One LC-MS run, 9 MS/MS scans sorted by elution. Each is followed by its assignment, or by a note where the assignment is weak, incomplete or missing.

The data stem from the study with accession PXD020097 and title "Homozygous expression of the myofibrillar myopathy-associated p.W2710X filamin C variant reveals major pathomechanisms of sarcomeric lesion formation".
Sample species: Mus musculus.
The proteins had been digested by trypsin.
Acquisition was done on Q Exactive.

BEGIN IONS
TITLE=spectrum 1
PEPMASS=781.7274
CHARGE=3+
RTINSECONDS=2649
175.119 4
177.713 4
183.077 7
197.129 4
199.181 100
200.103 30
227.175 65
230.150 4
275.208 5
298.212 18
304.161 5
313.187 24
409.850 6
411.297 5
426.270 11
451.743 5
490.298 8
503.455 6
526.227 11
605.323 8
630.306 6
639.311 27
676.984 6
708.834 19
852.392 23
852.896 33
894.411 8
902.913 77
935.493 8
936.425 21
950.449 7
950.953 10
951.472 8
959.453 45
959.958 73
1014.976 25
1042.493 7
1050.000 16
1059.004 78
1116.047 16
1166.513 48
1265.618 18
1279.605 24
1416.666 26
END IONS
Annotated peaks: 199.18 a2+, 200.10 internal AQ, 227.18 b2+, 230.15 internal TK, 275.21 y2+, 298.21 b3+, 313.19 internal LAQ, 426.27 b4+, 490.30 y4+, 605.32 y5+, 708.83 y12++, 852.39 y15++, 852.90 y15++ iso1, 902.91 y16++, 936.43 y8+, 950.45 y17-H2O++, 950.95 y17-H2O++ iso1, 959.45 y17++, 959.96 y17++ iso1, 1014.98 y18-NH3++, 1050.00 y19-H2O++, 1059.00 y19++, 1166.51 y10+, 1279.61 y11+, 1416.67 y12+
ID: ILAQITGTEHLTESEN[Deamidated]DNTKK (very likely)
Error: +0.1 ppm | Explained intensity: 83% | From protein: PDZ and LIM domain protein 5 (Pdlim5, Q8CI51) | Protein's organism: Mus musculus

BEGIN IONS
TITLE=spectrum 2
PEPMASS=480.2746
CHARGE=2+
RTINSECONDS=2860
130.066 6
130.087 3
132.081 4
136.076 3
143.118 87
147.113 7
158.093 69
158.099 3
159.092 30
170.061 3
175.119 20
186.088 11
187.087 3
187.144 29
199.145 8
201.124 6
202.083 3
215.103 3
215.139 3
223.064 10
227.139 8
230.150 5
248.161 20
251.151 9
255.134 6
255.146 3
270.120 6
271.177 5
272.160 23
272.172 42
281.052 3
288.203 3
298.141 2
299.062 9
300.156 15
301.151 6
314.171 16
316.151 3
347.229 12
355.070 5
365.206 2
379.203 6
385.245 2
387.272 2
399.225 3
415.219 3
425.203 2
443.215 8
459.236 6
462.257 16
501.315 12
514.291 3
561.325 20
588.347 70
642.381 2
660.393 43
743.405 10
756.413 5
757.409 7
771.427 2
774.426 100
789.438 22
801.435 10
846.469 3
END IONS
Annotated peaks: 130.09 y1-NH3+, 143.12 a1+, 147.11 y1+, 230.15 y2-H2O+, 248.16 y2+, 272.16 a2+, 298.14 internal DVT-H2O, 300.16 b2+, 314.17 internal VVD, 316.15 internal DVT, 347.23 y3+, 399.23 b3+, 415.22 internal VDVT, 443.22 internal EVVD, 462.26 y4+, 561.33 y5+, 642.38 y6-H2O+, 660.39 y6+, 771.43 y7-H2O+, 789.44 y7+
ID: [Carbamidomethyl]-LEVVDVTK (likely)

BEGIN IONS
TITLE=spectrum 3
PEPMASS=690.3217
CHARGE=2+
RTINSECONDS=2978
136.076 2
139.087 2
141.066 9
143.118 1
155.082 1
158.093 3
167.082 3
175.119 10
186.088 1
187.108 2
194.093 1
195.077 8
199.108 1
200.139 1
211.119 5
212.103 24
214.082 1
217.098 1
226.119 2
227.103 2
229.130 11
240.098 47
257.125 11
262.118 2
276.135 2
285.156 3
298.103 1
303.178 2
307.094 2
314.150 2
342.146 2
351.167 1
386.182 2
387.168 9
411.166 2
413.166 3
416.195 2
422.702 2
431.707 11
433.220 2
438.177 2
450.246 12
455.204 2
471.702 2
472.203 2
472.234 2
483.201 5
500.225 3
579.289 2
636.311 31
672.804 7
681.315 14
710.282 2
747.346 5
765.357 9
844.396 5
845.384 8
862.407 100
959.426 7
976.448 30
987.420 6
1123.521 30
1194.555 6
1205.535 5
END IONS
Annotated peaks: 158.09 a1+, 175.12 y1+, 186.09 b1+, 199.11 internal PE-CO, 212.10 internal NP, 227.10 internal PE, 229.13 a2+, 240.10 b2-NH3+, 257.13 b2+, 262.12 internal FN, 276.14 internal FQ, 303.18 y2+, 386.18 b3-H2O+, 387.17 b3-NH3+, 413.17 internal PEGE, 422.70 y7-H2O++, 431.71 y7++, 433.22 y3-NH3+, 450.25 y3+, 500.23 b4-H2O+, 579.29 y4+, 636.31 y5+, 681.32 prec-H2O++, 747.35 y6-H2O+, 765.36 y6+, 844.40 y7-H2O+, 845.38 y7-NH3+, 862.41 y7+, 959.43 y8-NH3+, 976.45 y8+, 1123.52 y9+, 1194.56 y10+
ID: [Carbamidomethyl]-QAFNPEGEFQR (very likely)
Error: +1.6 ppm | Explained intensity: 82% | From protein: Myotilin (Myot, Q9JIF9) | Protein's organism: Mus musculus

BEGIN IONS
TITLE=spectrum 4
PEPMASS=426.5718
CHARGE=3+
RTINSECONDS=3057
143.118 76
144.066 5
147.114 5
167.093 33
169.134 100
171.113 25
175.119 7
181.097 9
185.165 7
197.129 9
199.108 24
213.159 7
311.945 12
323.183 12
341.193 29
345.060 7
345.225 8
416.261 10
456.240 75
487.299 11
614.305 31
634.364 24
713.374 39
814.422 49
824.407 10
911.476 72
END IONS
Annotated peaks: 143.12 a2+, 147.11 y1+, 169.13 internal VP-CO, 171.11 b2+, 181.10 internal PT-H2O, 197.13 internal VP, 199.11 internal PT, 323.18 y2-H2O+, 341.19 y2+, 456.24 y7++, 614.31 y4+, 713.37 y5+, 814.42 y6+, 911.48 y7+
ID: AVPVPTVSWH[Carbamidomethyl]K (very likely)
Error: +0.6 ppm | Explained intensity: 80% | From protein: Titin (Ttn, A2ASS6) | Protein's organism: Mus musculus

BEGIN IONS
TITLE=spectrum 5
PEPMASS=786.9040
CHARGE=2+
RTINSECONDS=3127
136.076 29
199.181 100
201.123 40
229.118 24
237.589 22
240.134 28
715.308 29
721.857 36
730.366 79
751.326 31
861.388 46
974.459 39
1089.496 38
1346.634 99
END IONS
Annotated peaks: 136.08 immonium Y, 199.18 a2+, 201.12 internal SL, 229.12 internal LD, 721.86 y12-NH3++, 730.37 y12++, 861.39 y6+, 974.46 y7+, 1089.50 y8+, 1346.63 y11+
ID: LLGSLDIDH[Carbamidomethyl]NQYK (long shot) or LLGSLDID[Carbamidomethyl]HNQYK (long shot)
The site of the modification is ambiguous.

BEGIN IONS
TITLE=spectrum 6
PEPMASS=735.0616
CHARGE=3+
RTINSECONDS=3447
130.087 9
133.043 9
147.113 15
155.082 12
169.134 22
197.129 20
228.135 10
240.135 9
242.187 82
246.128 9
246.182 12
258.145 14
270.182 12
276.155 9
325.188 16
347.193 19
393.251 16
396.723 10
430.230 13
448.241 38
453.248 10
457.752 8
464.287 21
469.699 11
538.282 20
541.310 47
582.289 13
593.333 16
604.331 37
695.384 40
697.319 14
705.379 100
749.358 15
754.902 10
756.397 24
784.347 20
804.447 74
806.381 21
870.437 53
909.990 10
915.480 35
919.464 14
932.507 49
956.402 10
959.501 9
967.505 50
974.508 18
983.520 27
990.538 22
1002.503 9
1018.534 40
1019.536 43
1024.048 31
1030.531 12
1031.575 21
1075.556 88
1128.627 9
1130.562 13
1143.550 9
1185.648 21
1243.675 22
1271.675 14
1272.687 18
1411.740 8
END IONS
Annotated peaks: 130.09 y1-NH3+, 147.11 y1+, 155.08 internal PG, 169.13 internal PV-CO, 197.13 internal PV, 228.14 internal VQ, 242.19 a2+, 258.15 y2-H2O+, 270.18 b2+, 276.16 y2+, 325.19 internal PVQ, 347.19 y3+, 396.72 b7++, 430.23 y4-H2O+, 448.24 y4+, 457.75 y9-H2O++, 538.28 b10++, 541.31 b4+, 593.33 y12++, 604.33 y6+, 695.38 b6+, 705.38 y7+, 754.90 y15++, 804.45 y8+, 909.99 y18++, 915.48 y9-NH3+, 932.51 y9+, 967.51 y19++, 990.54 a9+, 1018.53 b9+, 1019.54 b9+ iso1, 1024.05 y20++, 1031.58 y10+, 1075.56 b10+, 1128.63 y11+, 1185.65 y12+, 1243.68 a12+, 1271.68 b12+, 1272.69 b12+ iso1, 1411.74 y14+
ID: [Carbamidomethyl]-VLDRPGPPEGPVQVTGVTAEK (very likely)
Error: -0.7 ppm | Explained intensity: 75% | From protein: Titin (Ttn, A2ASS6) | Protein's organism: Mus musculus

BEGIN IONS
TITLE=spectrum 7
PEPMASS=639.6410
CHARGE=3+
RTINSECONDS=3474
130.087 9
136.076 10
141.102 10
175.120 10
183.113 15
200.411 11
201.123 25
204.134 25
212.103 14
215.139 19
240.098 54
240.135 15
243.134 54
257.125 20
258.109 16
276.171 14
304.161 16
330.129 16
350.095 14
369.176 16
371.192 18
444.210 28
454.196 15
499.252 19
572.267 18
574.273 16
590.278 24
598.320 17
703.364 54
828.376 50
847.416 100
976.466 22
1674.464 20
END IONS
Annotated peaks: 130.09 y1-NH3+, 183.11 internal SL-H2O, 201.12 internal SL, 215.14 a2+, 240.10 internal EQ-H2O, 243.13 b2+, 257.13 internal QQ, 258.11 internal EQ, 330.13 internal VDD, 371.19 b3+, 444.21 y3-NH3+, 499.25 b4+, 572.27 y4-H2O+, 590.28 y4+, 598.32 b5+, 703.36 y5+, 828.38 b7+, 847.42 y7+, 976.47 y8+
ID: LEQQVDDLEGSLEQE[Carbamidomethyl]K (toss-up) or LEQQVDDLEGSLEQEK[Carbamidomethyl] (long shot)
The site of the modification is ambiguous.

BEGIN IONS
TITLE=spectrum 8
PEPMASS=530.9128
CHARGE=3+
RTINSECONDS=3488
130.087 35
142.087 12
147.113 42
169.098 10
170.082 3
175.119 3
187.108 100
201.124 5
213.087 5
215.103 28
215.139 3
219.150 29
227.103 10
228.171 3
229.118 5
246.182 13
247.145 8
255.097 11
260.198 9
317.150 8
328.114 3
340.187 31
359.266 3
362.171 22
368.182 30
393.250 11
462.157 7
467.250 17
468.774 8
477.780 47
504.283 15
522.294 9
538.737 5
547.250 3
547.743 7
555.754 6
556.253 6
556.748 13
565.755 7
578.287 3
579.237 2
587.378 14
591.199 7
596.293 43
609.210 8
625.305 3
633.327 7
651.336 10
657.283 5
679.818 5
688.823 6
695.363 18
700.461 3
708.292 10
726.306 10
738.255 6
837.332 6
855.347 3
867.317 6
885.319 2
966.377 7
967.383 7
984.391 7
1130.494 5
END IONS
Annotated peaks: 130.09 y1-NH3+, 147.11 y1+, 187.11 a2+, 213.09 internal PD, 215.10 b2+, 219.15 internal VF-CO, 228.17 y2-H2O+, 246.18 y2+, 247.15 internal VF, 362.17 b3+, 393.25 y3+, 504.28 y4-H2O+, 522.29 y4+, 556.75 y9-H2O++, 565.76 y9++, 609.21 internal PDD[Cation:Al]KE, 633.33 y5-H2O+, 651.34 y5+, 679.82 y11-H2O++, 688.82 y11++, 738.26 internal PDD[Cation:Al]KEE, 1130.49 y9+
ID: DVFVPDDKEEFVK plus an aluminium ion in place of three protons (+23.958 Da), site not determined (very likely)
From protein: Myosin-7 (Myh7, Q91Z83) | Protein's organism: Mus musculus

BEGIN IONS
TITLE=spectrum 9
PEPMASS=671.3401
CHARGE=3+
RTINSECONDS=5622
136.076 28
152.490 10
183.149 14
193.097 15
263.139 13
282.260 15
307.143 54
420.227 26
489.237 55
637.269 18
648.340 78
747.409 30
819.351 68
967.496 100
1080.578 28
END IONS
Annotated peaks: 136.08 immonium Y, 183.15 a2+, 263.14 internal YV, 307.14 y2+, 420.23 y3+, 489.24 b4+, 648.34 y5+, 747.41 y6+, 819.35 b8+, 967.50 y8+, 1080.58 y9+
ID: PIYDGGSEILGYVVEIC[Carbamidomethyl]K (very likely)
Error: +0.6 ppm | Explained intensity: 89% | From protein: Titin (Ttn, A2ASS6) | Protein's organism: Mus musculus